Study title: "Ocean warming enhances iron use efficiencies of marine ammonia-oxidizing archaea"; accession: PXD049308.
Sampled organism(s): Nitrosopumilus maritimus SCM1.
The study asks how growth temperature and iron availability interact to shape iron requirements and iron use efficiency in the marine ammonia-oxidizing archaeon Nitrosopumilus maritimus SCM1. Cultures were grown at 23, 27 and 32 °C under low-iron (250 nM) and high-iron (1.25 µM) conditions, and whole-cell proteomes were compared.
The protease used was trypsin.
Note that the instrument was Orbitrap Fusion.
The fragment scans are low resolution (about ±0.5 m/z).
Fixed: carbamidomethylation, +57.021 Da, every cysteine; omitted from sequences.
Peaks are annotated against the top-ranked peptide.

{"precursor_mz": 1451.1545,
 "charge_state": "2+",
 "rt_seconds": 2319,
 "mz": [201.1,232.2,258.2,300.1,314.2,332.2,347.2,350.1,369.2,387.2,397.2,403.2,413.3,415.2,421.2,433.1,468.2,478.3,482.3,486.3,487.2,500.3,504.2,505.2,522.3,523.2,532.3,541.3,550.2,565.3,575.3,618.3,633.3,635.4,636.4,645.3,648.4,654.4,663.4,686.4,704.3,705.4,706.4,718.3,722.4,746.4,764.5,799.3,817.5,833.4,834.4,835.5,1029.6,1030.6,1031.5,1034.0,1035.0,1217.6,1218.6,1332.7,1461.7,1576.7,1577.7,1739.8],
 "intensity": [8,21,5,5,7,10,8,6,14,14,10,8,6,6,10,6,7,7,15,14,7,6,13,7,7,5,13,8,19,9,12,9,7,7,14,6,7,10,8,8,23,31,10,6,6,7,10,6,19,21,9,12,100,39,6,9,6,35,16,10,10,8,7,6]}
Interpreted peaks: 232.2 y2 +GR, 347.2 y3 +D, 478.3 y4 +M, 648.4 y6 +GL, 705.4 y7 +G, 833.4 y8 +Q, 1029.6 y10 +PV, 1217.6 y12 +GM, 1332.7 y13 +D, 1461.7 y14 +E, 1576.7 y15 +D, 1739.8 y16 +Y, 1034.0 y19(2+) +PET, 350.1 b3 +YSV, 421.2 b4 +A, 550.2 b5 +E, 663.4 b6 +I, 764.5 b7 +T, 835.5 b8 +A, 722.4 y14-H2O(2+), 332.2 b3-H2O, 403.2 b4-H2O, 532.3 b5-H2O, 645.3 b6-H2O, 746.4 b7-H2O, 817.5 b8-H2O, 522.3 a5, 635.4 a6, 706.4 y7 isotope, 834.4 y8 isotope, 1030.6 y10 isotope, 1218.6 y12 isotope, 1577.7 y15 isotope
Rank 1: YSVAEITAPETYDEDGMPVQGGLMDGR (0.99)
PTMs: none
Formula: C123H189N31O46S2
Theoretical neutral mass: 2900.2844 Da
Precursor error: +3.4 ppm
Matched intensity: 64%
Backbone bonds with an ion: 18 of 26
Protein: Multifunctional fusion protein (rpo1C, A9A460)
Position in protein: 25-51
Species: Nitrosopumilus maritimus
Measured neutral mass: 2900.294 Da
Stretches of unproven order: Y1-V3, P9-T11, G16-M17, P18-V19, G22-L23, G26-R27